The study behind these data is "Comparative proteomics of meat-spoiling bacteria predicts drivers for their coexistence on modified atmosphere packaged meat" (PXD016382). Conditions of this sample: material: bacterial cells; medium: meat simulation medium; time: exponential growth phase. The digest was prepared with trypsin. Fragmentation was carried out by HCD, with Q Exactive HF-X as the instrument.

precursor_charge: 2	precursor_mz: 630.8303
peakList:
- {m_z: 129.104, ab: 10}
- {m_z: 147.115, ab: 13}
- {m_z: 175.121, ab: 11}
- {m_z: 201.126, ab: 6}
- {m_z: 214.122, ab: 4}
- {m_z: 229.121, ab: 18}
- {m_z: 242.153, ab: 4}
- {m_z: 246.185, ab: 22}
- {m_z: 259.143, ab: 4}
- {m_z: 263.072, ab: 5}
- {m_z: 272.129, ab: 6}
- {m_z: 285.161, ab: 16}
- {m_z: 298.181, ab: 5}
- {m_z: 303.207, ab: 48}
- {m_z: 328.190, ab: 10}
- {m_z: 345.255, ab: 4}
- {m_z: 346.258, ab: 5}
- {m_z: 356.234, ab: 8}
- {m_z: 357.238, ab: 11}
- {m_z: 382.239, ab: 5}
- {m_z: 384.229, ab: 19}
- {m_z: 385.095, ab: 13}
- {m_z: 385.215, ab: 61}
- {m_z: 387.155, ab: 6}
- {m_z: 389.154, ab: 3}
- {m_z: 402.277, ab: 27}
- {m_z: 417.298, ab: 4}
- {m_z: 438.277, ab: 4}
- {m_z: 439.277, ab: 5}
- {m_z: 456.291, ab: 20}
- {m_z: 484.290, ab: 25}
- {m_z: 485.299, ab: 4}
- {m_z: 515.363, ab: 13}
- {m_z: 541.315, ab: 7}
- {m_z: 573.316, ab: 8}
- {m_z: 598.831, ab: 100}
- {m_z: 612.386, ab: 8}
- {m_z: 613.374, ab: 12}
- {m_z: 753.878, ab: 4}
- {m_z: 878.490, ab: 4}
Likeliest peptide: DM(ox)IEALSRPGR
How sure: fairly confident
PTMs: oxidation on M2
Matched intensity: 5%
Cleavages seen: 4 of 10
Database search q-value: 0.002
Protein match: Tex family protein (RAK27_02240, A0AAW9K2F2)
Observed mass: 1259.646 Da
Annotation: 175.121 (y1); 263.072 (b2); 485.299 (y4); 573.316 (y10++)